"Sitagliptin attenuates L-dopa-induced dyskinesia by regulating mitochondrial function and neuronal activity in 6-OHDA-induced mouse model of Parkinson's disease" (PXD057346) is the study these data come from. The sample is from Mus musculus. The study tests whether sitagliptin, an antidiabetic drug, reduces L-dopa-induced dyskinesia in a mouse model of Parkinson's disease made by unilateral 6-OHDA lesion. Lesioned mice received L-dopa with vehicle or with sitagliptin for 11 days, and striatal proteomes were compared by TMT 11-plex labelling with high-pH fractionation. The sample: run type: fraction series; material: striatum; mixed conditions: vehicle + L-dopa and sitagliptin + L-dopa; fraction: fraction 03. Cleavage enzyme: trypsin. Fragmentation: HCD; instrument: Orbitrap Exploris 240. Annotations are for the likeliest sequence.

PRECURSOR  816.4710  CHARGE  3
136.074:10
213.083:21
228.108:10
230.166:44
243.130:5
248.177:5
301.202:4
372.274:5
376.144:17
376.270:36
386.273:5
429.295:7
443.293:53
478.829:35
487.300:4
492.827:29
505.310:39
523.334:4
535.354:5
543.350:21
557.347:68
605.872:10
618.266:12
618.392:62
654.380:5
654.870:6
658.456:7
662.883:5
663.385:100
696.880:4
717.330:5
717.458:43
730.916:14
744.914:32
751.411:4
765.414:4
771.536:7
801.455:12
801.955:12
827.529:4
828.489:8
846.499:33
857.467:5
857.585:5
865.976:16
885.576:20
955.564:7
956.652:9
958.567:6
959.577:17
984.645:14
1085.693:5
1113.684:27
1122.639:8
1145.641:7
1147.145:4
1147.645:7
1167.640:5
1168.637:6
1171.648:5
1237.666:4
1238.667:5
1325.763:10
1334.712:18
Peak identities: 376.270 is y1 | 505.310 is y2 | 618.392 is y3 | 717.458 is y4 | 846.499 is y5 | 959.577 is y6 | 1122.639 is y7 | 1237.666 is y8 | 1334.712 is y9 | 301.202 is b1 | 658.456 is b2 | 771.536 is b3 | 386.273 is b3(2+) | 885.576 is b4 | 443.293 is b4(2+) | 984.645 is b5 | 492.827 is b5(2+) | 1113.684 is b6 | 557.347 is b6(2+) | 605.872 is b7(2+) | 1325.763 is b8 | 663.385 is b8(2+) | 744.914 is b9(2+) | 801.455 is b10(2+) | 865.976 is b11(2+) | 487.300 is y2-18 | 828.489 is y5-18 | 654.380 is b8-18(2+) | 654.870 is b8-17(2+) | 857.467 is b11-17(2+) | 857.585 is a4 | 956.652 is a5 | 1085.693 is a6 | 213.083 is int PD | 243.130 is int LE | 376.144 is int PDY | 618.266 is int PDYLE | 717.330 is int PDYLEV | 136.074 is immonium Y | 230.166 is tag ion | 801.955 is b10(2+)+i | 1238.667 is y8+i
Putative peptide: (+229.16)-AK(+229.16)LNVEPDYLEVLEK(+229.16) - confident, 99%
Mods: a TMT 6/10/11-plex tag on the N-terminus, a TMT 6/10/11-plex tag on K2 and a TMT 6/10/11-plex tag on K15 | Chemical formula: C104[13C]12H190N21[15N]3O32 | Cleavages seen: 14 of 14 | Protein: SLIT and NTRK-like protein 5 (Slitrk5, Q810B7) | Position in protein: 936-950 | Neutral mass: 2446.391 Da | Residues the ladder does not order: none